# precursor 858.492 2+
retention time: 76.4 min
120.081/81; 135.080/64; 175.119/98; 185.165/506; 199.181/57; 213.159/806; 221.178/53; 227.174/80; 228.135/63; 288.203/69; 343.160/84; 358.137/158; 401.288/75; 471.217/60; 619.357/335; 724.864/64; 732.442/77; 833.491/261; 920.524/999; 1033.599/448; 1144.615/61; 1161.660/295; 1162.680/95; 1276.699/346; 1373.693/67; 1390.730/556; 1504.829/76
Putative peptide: VLINDQLSTISMILR
How sure: very high, 99%
PTMs: none | Matched intensity: 92% | Bond coverage: 12 of 14 | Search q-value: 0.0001 | Protein match: SWI/SNF chromatin-remodeling complex subunit SWI1 (SWI1, P09547) | Position in protein: 912-926 | Organism: Saccharomyces cerevisiae
Assignments:
175.12 → y1
185.17 → a2
199.18 → internal-LI-28
213.16 → b2
227.17 → internal-LI
228.14 → internal-IN
288.20 → y2
343.16 → internal-IND
358.14 → internal-NDQ
401.29 → y3
471.22 → internal-INDQ
619.36 → y5
732.44 → y6
833.49 → y7
920.52 → y8
1033.60 → y9
1161.66 → y10
1276.70 → y11
1373.69 → y12-17
1390.73 → y12

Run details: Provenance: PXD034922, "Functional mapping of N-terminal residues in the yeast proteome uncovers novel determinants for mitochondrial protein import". This one is from Saccharomyces cerevisiae. Sample details: strain: BY4741; material: cells; genotype: NAT3-protein A tagged; treatment: bait Nat3p (NatB); extract: IgG affinity purification of translating ribosomes (sel-TRAP). Proteolytic enzyme: trypsin. Acquisition details: instrument Q Exactive, fragmentation HCD.